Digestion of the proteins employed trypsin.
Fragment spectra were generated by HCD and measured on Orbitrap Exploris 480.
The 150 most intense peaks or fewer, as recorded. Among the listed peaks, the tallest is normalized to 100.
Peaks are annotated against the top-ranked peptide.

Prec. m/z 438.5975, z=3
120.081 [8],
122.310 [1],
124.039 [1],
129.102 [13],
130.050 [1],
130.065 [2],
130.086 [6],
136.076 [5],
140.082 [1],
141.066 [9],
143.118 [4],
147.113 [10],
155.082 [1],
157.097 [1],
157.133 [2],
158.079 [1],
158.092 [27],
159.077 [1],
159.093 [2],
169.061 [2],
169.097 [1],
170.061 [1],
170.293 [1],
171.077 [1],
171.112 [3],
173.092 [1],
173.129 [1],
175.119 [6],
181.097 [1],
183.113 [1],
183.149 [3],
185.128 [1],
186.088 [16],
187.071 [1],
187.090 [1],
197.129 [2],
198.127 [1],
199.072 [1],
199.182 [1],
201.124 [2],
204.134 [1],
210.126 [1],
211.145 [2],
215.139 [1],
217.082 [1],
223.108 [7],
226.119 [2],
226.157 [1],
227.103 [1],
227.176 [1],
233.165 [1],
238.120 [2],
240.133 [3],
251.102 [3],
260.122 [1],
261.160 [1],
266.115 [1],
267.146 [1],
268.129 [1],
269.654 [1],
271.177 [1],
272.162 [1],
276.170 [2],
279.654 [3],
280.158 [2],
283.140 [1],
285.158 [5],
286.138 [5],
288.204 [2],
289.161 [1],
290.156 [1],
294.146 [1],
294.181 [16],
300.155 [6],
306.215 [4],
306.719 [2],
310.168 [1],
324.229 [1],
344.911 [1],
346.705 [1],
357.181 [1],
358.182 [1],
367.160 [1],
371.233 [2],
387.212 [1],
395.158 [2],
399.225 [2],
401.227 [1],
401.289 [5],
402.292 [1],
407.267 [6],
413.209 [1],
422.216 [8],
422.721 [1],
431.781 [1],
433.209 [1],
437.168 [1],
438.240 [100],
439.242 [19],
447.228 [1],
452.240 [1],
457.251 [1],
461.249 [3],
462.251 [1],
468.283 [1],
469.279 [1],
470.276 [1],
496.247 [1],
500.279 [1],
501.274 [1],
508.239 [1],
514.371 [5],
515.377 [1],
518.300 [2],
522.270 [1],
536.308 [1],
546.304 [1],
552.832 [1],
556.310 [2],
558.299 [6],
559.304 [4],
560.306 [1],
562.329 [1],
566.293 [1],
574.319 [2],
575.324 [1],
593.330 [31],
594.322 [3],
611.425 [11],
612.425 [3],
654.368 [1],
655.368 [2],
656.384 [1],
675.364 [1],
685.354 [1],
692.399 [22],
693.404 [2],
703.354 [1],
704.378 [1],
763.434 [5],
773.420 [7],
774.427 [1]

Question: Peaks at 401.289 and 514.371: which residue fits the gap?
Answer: The difference is 113.082, which corresponds to leucine or isoleucine (L/I), residue mass 113.084.

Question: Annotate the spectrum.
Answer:
| m/z | ion |
|---|---|
| 158.09 | y1-NH3 |
| 175.12 | y1 |
| 211.15 | b2-NH3 |
| 271.18 | y2-NH3 |
| 288.20 | y2 |
| 306.22 | y5++ |
| 306.72 | y5++ 13C |
| 401.29 | y3 |
| 402.29 | y3 13C |
| 457.25 | b9++ |
| 469.28 | b5-H2O |
| 514.37 | y4 |
| 515.38 | y4 13C |
| 556.31 | b6-H2O |
| 574.32 | b6 |
| 575.32 | b6 13C |
| 611.43 | y5 |
| 612.43 | y5 13C |
| 675.36 | a7 |
| 685.35 | b7-H2O |
| 703.35 | b7 |

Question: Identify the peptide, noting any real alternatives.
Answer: {"KVSATSEPLLLR": 0.99}

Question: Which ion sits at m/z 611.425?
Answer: m/z 611.425: y5, the last 5 residues (PLLLR), charge 1+.